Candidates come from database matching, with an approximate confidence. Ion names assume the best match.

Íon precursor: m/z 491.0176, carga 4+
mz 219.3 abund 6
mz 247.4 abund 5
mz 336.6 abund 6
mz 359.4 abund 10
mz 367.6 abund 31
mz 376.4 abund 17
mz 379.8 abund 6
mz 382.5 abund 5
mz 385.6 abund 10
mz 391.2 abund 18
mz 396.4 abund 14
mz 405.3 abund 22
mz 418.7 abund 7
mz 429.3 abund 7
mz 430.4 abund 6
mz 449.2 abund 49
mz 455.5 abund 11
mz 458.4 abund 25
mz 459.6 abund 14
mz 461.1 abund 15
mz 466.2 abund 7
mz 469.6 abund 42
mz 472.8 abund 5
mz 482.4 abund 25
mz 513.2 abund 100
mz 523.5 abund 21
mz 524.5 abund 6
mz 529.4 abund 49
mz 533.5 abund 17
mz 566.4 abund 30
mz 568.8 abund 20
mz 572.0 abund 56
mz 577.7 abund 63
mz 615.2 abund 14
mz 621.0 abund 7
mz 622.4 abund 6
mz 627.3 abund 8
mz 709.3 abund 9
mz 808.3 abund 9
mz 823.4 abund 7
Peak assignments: y1 = 376.4, y2^2 = 367.6, y4^2 = 513.2, y5^2 = 577.7, y6^2 = 627.3, b4 = 466.2, b6 = 709.3, b7 = 808.3, b8^2 = 469.6, b9^2 = 533.5, b10^2 = 615.2, b11^3 = 529.4, b4-NH3 or y3^2 = 449.2, y7^3 or b8-NH3^2 = 461.1
Interpretation: AQHEDQVEQYK[TMT6plex]K[TMT6plex]
Reliability: 99%
Error: -0.4 ppm; Share of listed intensity explained: 55%; Backbone bonds with an ion: 7 of 11; From protein: Prelamin-A/C (Lmna, P48678); Residues: 250-261; Species: Mus musculus

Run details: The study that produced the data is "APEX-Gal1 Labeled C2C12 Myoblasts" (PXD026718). Sample species: Mus musculus. Conditions of this sample: strain: C2C12; material: myoblast cells; treatment: APEX-galectin-1 proximity labeling; extract: streptavidin enrichment of biotinylated proteins. Proteolytic enzyme: trypsin. Peptides were fragmented with CID and the spectra were recorded on Orbitrap Fusion. MS2 resolution: low (0.5 m/z tolerance).